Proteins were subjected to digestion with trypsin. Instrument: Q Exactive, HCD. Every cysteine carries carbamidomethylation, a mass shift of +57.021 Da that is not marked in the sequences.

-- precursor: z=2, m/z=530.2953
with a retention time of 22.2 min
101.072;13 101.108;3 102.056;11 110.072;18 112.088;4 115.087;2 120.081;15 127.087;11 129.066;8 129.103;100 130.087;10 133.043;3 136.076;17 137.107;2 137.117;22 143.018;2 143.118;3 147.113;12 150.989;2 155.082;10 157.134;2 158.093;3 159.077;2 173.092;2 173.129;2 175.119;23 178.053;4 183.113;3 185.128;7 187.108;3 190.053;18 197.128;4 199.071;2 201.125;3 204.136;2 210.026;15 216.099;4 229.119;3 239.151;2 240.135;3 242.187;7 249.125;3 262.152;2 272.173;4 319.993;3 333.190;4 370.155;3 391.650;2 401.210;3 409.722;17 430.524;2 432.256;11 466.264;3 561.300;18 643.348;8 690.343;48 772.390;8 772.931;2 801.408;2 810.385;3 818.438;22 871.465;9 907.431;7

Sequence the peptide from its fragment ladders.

In neutral form, the 2+ precursor at m/z 530.2953 has a mass of 1058.576 Da.

y ladder as read from the C-terminus, with water plus a proton (19.018) as the base:
y1 175.119: +156.101 = R
y2 262.152: +87.033 = S
y3 333.190: +71.038 = A
y4 432.256: +99.066 = V
y5 561.300: +129.044 = E
y6 690.343: +129.043 = E
y7 818.438: +128.095 = K
Step from the final y ion to the whole peptide (MH+): 241.15 = possibly L/I + Q (order not shown)

Putting the steps together: {241.15}KEEVASR. This is not a full sequence.

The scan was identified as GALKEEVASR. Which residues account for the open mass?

The gap of 241.15 is GAL, calculated 241.143.
Calculated mass 1058.572 Da; observed 1058.576 Da.

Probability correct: 0.99
Marked peaks: 175.119: y1; 262.152: y2; 333.190: y3; 432.256: y4; 561.300: y5; 690.343: y6; 818.438: y7; 409.722: y7++; 466.264: y8++; 129.066: b2; 158.093: y1-NH3; 801.408: y7-NH3; 401.210: y7-NH3++; 101.072: a2; 101.108: imm(K); 102.056: imm(E); 112.088: imm(R-NH3)